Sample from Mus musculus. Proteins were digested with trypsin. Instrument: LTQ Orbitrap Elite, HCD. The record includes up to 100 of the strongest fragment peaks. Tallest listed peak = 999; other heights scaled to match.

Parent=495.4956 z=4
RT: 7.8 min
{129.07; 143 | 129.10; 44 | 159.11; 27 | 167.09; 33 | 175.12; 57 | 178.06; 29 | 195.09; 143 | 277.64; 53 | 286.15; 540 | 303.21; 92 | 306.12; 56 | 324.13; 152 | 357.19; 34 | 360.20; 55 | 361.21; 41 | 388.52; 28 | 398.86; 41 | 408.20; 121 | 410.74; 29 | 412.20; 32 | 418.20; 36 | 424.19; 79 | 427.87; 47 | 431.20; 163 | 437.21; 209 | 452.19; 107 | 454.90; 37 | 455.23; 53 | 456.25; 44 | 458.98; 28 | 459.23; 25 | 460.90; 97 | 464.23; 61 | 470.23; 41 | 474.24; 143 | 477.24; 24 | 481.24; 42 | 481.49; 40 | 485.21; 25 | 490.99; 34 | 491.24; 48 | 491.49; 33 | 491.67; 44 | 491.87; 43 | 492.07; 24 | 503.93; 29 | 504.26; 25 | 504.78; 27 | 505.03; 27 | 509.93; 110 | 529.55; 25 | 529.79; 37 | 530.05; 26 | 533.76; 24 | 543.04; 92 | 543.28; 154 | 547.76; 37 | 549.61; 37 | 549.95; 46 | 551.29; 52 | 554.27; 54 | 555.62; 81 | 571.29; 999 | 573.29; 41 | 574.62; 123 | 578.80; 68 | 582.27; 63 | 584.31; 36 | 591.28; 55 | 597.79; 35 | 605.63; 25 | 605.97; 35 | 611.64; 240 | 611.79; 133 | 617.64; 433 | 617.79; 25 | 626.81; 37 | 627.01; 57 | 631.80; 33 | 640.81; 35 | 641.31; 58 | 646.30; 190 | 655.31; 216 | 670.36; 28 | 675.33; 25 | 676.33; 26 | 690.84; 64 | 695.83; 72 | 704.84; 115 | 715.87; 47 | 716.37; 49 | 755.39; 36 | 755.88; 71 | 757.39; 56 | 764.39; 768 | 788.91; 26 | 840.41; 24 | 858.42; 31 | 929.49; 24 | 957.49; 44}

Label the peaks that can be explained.
175.12 [y1 +R], 360.20 [y3 +NA], 474.24 [y4 +N], 571.29 [y5 +P], 286.15 [y5²⁺], 670.36 [y6 +V], 757.39 [y7 +S], 715.87 [y13²⁺], 764.39 [y14²⁺ +P], 509.93 [y14³⁺], 555.62 [y15³⁺ +H], 574.62 [y16³⁺ +G], 617.64 [y17³⁺ +E], 641.31 [y18³⁺ +A], 481.24 [y18⁴⁺], 129.07 [b2 +GA], 452.19 [b5 +EGH], 611.79 [b12²⁺], 408.20 [b12³⁺], 655.31 [b13²⁺ +S], 437.21 [b13³⁺], 704.84 [b14²⁺ +V], 470.23 [b14³⁺], 554.27 [y5-NH3], 277.64 [y5-NH3²⁺], 755.39 [y14-H2O²⁺], 755.88 [y14-NH3²⁺], 646.30 [b13-H2O²⁺], 695.83 [b14-H2O²⁺], 424.19 [a5], 490.99 [precursor-H2O⁴⁺], 167.09 [internal GH-CO], 195.09 [internal GH], 306.12 [internal EGH-H2O], 324.13 [internal EGH], 481.49 [y18⁴⁺ iso1], 491.24 [precursor-H2O⁴⁺ iso1], 716.37 [y13²⁺ iso1]

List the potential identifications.
GAEGHPGERPPHSVPNNAR (near certain)